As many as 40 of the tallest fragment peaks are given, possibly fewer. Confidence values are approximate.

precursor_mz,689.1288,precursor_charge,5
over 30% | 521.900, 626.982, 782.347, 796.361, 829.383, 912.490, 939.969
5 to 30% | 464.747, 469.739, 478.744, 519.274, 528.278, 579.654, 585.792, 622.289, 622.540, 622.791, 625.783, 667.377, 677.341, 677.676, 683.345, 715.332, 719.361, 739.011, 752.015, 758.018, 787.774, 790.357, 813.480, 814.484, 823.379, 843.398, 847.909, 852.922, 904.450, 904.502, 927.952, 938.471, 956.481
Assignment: FSHLAADTIVN[Deamidated]GAATSHLAPTDPADRLM[Oxidation]DTC[Carbamidomethyl]R
Estimated confidence: medium, 80%
Peak assignments: {"625.783": "y10(2+)", "782.347": "y13(2+)", "521.900": "y13(3+)", "715.332": "y19(3+)", "739.011": "y20(3+)", "758.018": "y21(3+)", "796.361": "y22(3+)", "829.383": "y23(3+)", "843.398": "b8", "956.481": "b9", "478.744": "b9(2+)", "528.278": "b10(2+)", "585.792": "b11(2+)", "847.909": "b17(2+)", "904.450": "b18(2+)", "939.969": "b19(2+)", "626.982": "b19(3+)", "938.471": "b9-H2O", "469.739": "b9-H2O(2+)", "519.274": "b10-H2O(2+)"}

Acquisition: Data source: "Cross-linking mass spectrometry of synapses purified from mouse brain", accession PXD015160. Sample organism: Mus musculus. Sample conditions: material: hippocampal synaptosomes; treatment: DSSO cross-linking. Protease used: trypsin. Instrument and fragmentation method: LTQ Orbitrap, CID.